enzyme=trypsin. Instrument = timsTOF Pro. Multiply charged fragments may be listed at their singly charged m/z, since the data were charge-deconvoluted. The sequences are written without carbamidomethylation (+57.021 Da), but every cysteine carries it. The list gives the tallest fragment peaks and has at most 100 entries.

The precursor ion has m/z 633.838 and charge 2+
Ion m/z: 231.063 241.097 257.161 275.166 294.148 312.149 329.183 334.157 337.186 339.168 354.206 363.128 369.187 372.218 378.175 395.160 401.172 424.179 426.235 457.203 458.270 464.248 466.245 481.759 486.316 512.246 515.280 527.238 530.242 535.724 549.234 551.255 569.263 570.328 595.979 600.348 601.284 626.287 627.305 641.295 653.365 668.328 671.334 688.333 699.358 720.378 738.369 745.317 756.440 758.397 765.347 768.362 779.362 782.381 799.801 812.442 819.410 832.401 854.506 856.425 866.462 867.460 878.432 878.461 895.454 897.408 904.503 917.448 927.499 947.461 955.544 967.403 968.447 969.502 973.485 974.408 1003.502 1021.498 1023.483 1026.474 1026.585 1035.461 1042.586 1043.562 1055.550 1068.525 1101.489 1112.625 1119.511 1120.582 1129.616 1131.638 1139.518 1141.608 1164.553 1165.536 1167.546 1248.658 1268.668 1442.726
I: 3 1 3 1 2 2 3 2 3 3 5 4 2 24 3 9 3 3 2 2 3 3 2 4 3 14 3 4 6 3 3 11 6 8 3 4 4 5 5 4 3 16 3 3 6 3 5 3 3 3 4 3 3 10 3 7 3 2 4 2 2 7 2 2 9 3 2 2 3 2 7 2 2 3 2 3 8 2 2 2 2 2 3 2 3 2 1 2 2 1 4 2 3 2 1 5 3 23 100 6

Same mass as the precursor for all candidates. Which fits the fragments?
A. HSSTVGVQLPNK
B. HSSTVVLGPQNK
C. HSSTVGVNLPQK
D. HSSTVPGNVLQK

C, which is HSSTVGVNLPQK.

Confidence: very high, 99%
Identified fragments:
y3+: 372.22
b7+: 668.33
b5+: 512.25
b6-H2O+: 551.26
b8+: 782.38
b9+: 895.45
b4-H2O+: 395.16
y9+: 955.54
a9+: 867.46
b6+: 569.26
y11+: 1129.62
y8+: 854.51
b8-NH3+: 765.35
y10+: 1042.59
y2-H2O+: 257.16
b9-NH3+: 878.43
b11+: 1120.58
y2+: 275.17